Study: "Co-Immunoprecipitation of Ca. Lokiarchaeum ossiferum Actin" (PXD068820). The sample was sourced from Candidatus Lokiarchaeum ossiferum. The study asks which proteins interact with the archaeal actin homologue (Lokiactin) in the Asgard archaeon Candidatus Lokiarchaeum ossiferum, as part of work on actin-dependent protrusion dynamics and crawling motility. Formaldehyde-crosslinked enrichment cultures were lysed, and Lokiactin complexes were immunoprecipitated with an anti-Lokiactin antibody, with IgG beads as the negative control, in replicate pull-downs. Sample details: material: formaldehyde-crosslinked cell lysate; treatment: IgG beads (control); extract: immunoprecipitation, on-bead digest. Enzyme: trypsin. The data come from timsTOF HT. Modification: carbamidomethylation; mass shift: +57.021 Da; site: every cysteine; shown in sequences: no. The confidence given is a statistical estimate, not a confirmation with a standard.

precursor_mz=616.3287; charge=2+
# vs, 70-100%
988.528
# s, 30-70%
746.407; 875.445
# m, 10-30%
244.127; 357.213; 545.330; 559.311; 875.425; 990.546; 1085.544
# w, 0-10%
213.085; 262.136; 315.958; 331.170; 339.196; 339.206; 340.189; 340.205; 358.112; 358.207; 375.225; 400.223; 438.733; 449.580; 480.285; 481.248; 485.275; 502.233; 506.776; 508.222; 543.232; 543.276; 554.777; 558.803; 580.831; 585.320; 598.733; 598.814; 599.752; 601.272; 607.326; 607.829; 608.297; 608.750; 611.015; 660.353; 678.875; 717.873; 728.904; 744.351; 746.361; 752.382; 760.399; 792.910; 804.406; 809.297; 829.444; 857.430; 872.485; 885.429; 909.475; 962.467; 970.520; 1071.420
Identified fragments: {"988.53": "y9+", "746.41": "y7+", "875.45": "y8+", "357.21": "b3+", "1085.54": "b10+", "244.13": "b2+", "545.33": "y5+", "607.83": "precursor-H2O++ isotope", "375.23": "y3+", "857.43": "b8+", "339.21": "b3-H2O+", "829.44": "a8+", "262.14": "y2+", "543.28": "b10++", "607.33": "precursor-H2O++", "970.52": "b9+", "340.19": "b3-NH3+", "744.35": "b7+"}
Candidate: DKLESNGILDK (confident, 99%)
Modifications: none | Monoisotopic mass: 1230.6456 Da | Mass error: -2.2 ppm | Explained intensity: 50% | Backbone bonds with an ion: 8 of 10 | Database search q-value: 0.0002 | Measured neutral mass: 1230.643 Da | Order taken from the database: D1-K2, S5-N6